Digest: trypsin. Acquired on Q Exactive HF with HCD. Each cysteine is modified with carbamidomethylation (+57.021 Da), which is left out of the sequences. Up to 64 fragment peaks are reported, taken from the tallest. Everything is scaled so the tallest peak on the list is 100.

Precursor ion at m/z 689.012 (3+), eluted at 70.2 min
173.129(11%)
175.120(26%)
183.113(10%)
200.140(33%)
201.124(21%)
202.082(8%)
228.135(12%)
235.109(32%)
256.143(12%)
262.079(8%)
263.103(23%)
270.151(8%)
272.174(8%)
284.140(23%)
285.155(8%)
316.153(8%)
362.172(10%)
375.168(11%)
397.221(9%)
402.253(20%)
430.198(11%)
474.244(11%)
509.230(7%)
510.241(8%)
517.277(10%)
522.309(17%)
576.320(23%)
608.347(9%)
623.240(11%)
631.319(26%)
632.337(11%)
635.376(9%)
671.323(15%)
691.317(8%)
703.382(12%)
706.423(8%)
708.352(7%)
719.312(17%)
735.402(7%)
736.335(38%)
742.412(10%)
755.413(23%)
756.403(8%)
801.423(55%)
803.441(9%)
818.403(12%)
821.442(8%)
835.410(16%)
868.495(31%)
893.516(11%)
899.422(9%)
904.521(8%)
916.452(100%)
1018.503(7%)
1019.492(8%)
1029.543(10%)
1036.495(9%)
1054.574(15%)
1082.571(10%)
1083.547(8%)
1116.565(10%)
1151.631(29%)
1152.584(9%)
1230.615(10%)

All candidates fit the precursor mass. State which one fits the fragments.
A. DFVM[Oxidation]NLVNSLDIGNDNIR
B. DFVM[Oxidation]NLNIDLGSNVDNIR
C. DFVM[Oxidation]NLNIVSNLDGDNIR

Option A.

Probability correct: 99%
Peak annotations: SL-CO internal 173.129, y1 175.120, SL-H2O internal 183.113, SL internal 201.124, NS internal 202.082, a2 235.109, b2 263.103, IGN internal 285.155, SLD internal 316.153, b3 362.172, y3 402.253, NSLD internal 430.198, VM[Oxidation]NL internal 474.244, y4 517.277, y5 631.319, y6-NH3 671.323, b6-NH3 719.312, b6 736.335, y7 801.423, b7 835.410, y8-NH3 899.422, y8 916.452, y9 1029.543, b9 1036.495, y10 1116.565, y11 1230.615
Probable co-eluting peptide: NLPWLFTFNVK (2+), giving b2 228.135, y5 608.347, y6 755.413, y7 868.495, y8 1054.574, y9 1151.631